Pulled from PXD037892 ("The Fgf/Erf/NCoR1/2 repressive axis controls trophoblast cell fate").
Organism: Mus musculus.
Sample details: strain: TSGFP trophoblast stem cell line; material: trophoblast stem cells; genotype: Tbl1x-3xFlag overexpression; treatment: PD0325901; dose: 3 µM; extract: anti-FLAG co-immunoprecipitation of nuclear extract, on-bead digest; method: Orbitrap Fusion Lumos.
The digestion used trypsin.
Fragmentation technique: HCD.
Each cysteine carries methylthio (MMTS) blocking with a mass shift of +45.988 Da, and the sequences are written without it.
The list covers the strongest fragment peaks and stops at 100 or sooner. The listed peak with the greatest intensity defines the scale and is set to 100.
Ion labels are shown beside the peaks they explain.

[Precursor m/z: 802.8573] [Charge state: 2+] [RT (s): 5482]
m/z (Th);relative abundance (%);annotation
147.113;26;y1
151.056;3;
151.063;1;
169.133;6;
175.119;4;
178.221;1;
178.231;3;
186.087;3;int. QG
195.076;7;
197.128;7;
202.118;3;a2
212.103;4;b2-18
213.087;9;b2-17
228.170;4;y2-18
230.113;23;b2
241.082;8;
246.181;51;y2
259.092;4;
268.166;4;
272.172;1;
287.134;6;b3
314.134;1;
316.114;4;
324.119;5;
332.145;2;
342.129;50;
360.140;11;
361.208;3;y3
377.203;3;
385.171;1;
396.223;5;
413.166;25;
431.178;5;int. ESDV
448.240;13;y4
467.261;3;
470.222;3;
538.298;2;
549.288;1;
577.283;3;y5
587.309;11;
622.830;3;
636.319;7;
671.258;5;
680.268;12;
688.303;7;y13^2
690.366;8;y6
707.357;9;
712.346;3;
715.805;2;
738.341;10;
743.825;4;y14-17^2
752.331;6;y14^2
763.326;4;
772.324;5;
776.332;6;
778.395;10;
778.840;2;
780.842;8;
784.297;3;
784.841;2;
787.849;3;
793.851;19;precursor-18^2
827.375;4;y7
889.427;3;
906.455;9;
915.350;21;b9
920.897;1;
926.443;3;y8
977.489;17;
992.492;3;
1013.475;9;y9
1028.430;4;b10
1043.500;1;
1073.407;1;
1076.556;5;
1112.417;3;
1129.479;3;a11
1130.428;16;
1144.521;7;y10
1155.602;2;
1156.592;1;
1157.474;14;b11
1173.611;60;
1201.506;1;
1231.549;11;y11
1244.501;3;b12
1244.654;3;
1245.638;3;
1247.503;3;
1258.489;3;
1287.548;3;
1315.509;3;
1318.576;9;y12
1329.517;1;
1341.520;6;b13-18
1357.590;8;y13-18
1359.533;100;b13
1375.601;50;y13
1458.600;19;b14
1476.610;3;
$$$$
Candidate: TQGSSMSVDLESDVK with a sodium ion in place of a proton (+21.982 Da); the site is not settled (90%)
Protein match: DNA topoisomerase 2-alpha (Top2a, Q8CCE5); Species: Mus musculus